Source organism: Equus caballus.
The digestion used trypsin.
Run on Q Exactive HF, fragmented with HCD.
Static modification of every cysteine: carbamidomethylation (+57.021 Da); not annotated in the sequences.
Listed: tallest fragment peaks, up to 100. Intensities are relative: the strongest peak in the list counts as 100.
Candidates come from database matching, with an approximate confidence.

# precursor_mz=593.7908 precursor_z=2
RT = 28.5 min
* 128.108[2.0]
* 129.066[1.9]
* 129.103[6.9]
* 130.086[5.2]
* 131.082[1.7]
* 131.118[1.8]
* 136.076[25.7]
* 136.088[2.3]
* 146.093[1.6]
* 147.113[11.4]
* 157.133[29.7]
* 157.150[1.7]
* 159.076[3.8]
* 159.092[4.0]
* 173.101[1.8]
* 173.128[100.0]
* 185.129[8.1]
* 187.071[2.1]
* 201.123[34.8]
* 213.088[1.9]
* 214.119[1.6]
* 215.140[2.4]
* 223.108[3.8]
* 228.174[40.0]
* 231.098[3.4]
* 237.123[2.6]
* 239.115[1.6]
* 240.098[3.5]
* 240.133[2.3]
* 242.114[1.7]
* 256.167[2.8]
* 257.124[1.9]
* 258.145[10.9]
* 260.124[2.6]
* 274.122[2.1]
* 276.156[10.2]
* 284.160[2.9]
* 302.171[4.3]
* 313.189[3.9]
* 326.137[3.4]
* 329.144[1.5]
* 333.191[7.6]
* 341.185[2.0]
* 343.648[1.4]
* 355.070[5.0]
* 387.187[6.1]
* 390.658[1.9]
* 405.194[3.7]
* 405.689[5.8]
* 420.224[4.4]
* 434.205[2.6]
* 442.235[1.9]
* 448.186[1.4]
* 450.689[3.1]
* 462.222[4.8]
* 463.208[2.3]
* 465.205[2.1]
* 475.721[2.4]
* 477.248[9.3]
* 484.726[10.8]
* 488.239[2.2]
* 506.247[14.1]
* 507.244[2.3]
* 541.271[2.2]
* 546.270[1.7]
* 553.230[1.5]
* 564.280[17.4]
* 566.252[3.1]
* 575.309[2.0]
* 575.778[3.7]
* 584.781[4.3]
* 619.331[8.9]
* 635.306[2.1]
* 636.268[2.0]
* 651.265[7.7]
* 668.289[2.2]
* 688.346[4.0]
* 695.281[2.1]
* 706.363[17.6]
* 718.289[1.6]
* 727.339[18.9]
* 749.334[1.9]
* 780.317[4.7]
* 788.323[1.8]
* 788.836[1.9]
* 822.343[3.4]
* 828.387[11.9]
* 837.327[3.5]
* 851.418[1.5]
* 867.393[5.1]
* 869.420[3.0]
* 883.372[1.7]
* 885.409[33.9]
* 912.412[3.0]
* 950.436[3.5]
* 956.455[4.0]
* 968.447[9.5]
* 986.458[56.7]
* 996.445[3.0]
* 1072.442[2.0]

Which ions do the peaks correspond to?
129.103: y1-H2O
130.086: y1-NH3
131.082: internal-TG-CO
136.076: imm. Y
147.113: y1
159.076: internal-TG
159.092: imm. W
173.128: a2
201.123: b2
215.140: internal-LT
242.114: internal-TGT-H2O
260.124: internal-TGT
284.160: b3-H2O
302.171: b3
333.191: y2
341.185: b4-H2O
405.689: y7-H2O++
420.224: y3
434.205: y8-H2O++
477.248: y4
484.726: y9-H2O++
541.271: y10-H2O++
546.270: y5-H2O
564.280: y5
584.781: precursor-H2O++
727.339: y6
828.387: y7
867.393: y8-H2O
885.409: y8
968.447: y9-H2O
986.458: y9

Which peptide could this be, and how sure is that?
SLTGTYSGSWK, probability 99%

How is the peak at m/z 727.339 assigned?
The annotation at m/z 727.339 is y6, which stands for the last 6 residues (YSGSWK), charge 1+.